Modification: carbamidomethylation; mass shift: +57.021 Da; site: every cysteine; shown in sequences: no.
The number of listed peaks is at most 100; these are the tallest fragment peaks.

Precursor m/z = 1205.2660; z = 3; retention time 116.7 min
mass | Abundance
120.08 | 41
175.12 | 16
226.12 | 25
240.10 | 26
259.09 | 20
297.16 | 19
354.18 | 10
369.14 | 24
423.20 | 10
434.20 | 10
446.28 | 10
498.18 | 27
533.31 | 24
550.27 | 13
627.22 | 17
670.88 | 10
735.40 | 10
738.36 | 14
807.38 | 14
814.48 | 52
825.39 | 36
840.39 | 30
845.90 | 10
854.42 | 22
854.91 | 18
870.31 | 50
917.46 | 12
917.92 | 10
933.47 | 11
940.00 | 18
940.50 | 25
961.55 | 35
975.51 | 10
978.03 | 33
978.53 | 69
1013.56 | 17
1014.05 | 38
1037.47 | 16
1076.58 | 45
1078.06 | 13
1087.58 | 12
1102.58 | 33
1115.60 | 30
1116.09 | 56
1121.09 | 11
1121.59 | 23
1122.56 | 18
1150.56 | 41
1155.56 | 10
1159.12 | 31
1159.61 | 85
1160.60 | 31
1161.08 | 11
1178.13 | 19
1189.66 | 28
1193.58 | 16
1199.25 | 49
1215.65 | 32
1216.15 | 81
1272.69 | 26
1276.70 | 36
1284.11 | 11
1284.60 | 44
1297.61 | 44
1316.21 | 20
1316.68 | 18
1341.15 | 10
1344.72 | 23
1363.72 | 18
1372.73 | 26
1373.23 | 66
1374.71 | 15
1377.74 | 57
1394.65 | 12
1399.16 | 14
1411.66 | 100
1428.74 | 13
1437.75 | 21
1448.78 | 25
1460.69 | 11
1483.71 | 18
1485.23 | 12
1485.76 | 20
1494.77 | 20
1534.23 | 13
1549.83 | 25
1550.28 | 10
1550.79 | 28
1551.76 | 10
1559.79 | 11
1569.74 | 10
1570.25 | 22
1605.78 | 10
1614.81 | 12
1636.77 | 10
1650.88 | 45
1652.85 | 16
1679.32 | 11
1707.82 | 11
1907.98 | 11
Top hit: (pyro)-QQEEENEGGSILSGFAPEFLEHAFVVDRQIVR (prob. 90%)
PTMs: cyclisation to pyroglutamate on the N-terminus
Calculated monoisotopic mass: 3612.7485 Da
Mass error: +7.7 ppm
Explained intensity: 31%
Order not shown by the fragments: Q1-Q2, N6-E7, G8-I11, G14-F15, P17-V31
Fragment annotation: 175.12 = y1; 978.03 = y16(2+); 1013.56 = y17(2+); 1115.60 = y19(2+); 1159.12 = y20(2+); 1215.65 = y21(2+); 1372.73 = y25(2+); 240.10 = b2; 369.14 = b3; 498.18 = b4; 627.22 = b5; 870.31 = b7; 1078.06 = y18-18(2+); 1363.72 = y25-18(2+); 1428.74 = y26-17(2+); 1485.76 = y27-17(2+); 1550.28 = y28-17(2+); 1614.81 = y29-17(2+); 1679.32 = y30-17(2+); 1199.25 = precursor-18(3+); 120.08 = F immonium; 978.53 = y16(2+)+i; 1216.15 = y21(2+)+i; 1373.23 = y25(2+)+i; 1550.79 = y28-17(2+)+i

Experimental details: Digestion was done with trypsin. Acquisition details: instrument Orbitrap Exploris 480, fragmentation HCD.